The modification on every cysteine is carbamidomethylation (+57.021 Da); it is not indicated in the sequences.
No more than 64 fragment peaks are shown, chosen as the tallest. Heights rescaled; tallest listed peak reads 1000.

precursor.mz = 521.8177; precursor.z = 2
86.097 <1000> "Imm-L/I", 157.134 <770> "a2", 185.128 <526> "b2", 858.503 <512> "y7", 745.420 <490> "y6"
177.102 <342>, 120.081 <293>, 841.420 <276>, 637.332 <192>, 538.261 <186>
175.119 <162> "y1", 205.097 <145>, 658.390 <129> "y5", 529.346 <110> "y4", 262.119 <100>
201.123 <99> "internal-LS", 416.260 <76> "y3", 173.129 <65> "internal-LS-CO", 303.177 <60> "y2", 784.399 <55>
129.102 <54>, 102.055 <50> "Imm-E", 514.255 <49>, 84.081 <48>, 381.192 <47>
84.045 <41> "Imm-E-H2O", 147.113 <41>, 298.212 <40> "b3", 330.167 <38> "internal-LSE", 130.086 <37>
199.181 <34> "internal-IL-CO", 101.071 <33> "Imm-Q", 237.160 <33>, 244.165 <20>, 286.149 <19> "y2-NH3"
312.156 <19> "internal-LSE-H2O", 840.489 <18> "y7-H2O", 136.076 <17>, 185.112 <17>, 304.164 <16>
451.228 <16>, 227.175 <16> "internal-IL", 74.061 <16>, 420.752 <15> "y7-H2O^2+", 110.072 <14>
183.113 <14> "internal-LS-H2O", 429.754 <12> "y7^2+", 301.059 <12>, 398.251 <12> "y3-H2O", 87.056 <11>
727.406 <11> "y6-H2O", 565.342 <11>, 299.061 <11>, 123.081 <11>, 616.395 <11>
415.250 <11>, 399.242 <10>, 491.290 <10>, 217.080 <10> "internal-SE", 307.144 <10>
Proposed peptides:
#1 AILSELLQR | secure
Modifications: none
Precursor error: +2.5 ppm
Matched intensity: 67%
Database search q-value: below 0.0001
Observed mass: 1041.621 Da

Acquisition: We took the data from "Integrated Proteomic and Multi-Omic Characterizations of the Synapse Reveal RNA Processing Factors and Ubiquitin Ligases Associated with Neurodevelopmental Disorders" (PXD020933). Species in the dataset: Homo sapiens and Mus musculus. The sample: strain: hiPSC-derived induced neurons; material: induced neurons; time: 3 weeks; extract: postsynaptic density fraction. Digestion of the proteins employed trypsin. Fragmentation was carried out by HCD, with Q Exactive as the instrument.